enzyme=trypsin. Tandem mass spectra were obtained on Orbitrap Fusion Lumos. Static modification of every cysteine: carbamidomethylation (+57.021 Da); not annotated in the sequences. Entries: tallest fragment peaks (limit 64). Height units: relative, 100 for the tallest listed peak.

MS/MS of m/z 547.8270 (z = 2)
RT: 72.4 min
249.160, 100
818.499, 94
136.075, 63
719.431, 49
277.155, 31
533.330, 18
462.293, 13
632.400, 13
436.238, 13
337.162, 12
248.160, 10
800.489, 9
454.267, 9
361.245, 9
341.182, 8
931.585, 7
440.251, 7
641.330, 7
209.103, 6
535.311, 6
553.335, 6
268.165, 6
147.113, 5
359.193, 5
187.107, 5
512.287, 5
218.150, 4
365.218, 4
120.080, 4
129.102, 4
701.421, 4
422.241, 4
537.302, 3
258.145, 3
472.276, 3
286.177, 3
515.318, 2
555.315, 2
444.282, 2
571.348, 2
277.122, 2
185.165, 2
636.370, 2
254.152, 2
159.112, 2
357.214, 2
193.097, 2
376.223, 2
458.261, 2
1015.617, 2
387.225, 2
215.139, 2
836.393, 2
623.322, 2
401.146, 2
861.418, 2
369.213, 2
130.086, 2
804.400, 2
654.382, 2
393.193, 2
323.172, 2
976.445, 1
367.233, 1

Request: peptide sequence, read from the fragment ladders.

The 2+ precursor ion, m/z 547.8270, has neutral mass 1093.639 Da.

Stepping through the y ions from the C-terminus, beginning from water plus a proton (19.018):
y1 147.113: +128.095 = K
y2 248.160: +101.047 = T
y3 361.245: +113.085 = L/I
y4 462.293: +101.048 = T
y5 533.330: +71.037 = A
y6 632.400: +99.070 = V
y7 719.431: +87.031 = S
y8 818.499: +99.068 = V
y9 931.585: +113.086 = L/I
From the end of the y ladder to the whole peptide (MH+): 163.06 = Y

b ions, from the N-terminus, starting at a proton (1.007):
b2 277.155: +276.148 = a mass that would fit L/I + Y
b3 376.223: +99.068 = V

The matching sequence is YIVSVATLTK, which has a calculated mass of 1093.638 Da. The masses do not tell L from I, so that choice is not read from the ladders.

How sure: very high
Labelled peaks: y1-18 129.102; y1-17 130.086; Imm-Y 136.075; y1 147.113; int VS-28 159.112; int VS 187.107; int TL 215.139; y2 248.160; a2 249.160; int SVA 258.145; int VSV-18 268.165; b2 277.155; int VSV 286.177; int VSVA 357.214; int SVAT 359.193; y3 361.245; b3 376.223; int ATLT 387.225; y4-18 444.282; y4 462.293; y5-18 515.318; y5 533.330; y6 632.400; y7-18 701.421; y7 719.431; y8-18 800.489; y8 818.499; y9 931.585